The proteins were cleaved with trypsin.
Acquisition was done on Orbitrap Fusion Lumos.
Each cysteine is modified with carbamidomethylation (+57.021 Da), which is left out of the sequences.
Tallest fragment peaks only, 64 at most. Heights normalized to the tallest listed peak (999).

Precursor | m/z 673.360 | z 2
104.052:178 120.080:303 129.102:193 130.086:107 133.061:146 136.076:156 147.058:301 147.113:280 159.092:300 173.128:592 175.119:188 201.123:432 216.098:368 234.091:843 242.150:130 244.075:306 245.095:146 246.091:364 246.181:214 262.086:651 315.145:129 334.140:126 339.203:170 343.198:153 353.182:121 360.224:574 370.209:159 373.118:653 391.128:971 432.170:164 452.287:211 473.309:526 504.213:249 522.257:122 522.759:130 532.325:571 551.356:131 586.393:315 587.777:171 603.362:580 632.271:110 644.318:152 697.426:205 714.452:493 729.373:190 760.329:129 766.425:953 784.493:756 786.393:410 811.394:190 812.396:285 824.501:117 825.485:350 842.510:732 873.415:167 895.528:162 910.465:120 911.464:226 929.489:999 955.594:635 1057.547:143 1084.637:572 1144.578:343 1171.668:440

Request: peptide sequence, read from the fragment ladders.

The precursor at m/z 673.360 with charge 2+ has a neutral mass of 1344.705 Da.

From a start of water plus a proton (19.018), the y ions read from the C-terminal end:
y1 147.113: +128.095 = K
y2 246.181: +99.068 = V
y3 360.224: +114.043 = N
y4 473.309: +113.085 = L/I
y5 586.393: +113.084 = L/I
y6 714.452: +128.059 = Q
y7 842.510: +128.058 = Q
y8 955.594: +113.084 = L/I
y9 1084.637: +129.043 = E
y10 1171.668: +87.031 = S
Going from the last y ion to the whole peptide (MH+): 174.04 = possibly S + S

b series | from N-terminus | start H+ (1.007):
b2 262.086: +261.079 = maybe C(+57.02) + T, or M(+15.99) + N; order not shown
b3 391.128: +129.042 = E
b4 504.213: +113.085 = L/I
b5 632.271: +128.058 = Q
b6 760.329: +128.058 = Q
b7 873.415: +113.086 = L/I

Putting the steps together: [gap 174.04]SELQQLLNVK. This is not a full sequence. L is written for L/I.

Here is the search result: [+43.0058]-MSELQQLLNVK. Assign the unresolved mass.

The gap of 174.04 is [+43.0058]-M, calculated 174.046.
Peptide mass: 1344.707 Da (calculated).

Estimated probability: 0.85
Peak annotations: [(147.11, "y1"), (246.18, "y2"), (360.22, "y3"), (473.31, "y4"), (586.39, "y5"), (714.45, "y6"), (842.51, "y7"), (955.59, "y8"), (1084.64, "y9"), (1171.67, "y10"), (262.09, "b2"), (391.13, "b3"), (504.21, "b4"), (632.27, "b5"), (760.33, "b6"), (873.42, "b7"), (129.10, "y1-H2O"), (130.09, "y1-NH3"), (343.20, "y3-NH3"), (697.43, "y6-NH3"), (825.49, "y7-NH3"), (244.08, "b2-H2O"), (373.12, "b3-H2O"), (147.06, "a1"), (234.09, "a2"), (242.15, "internal-LQ"), (370.21, "internal-LQQ"), (104.05, "imm M")]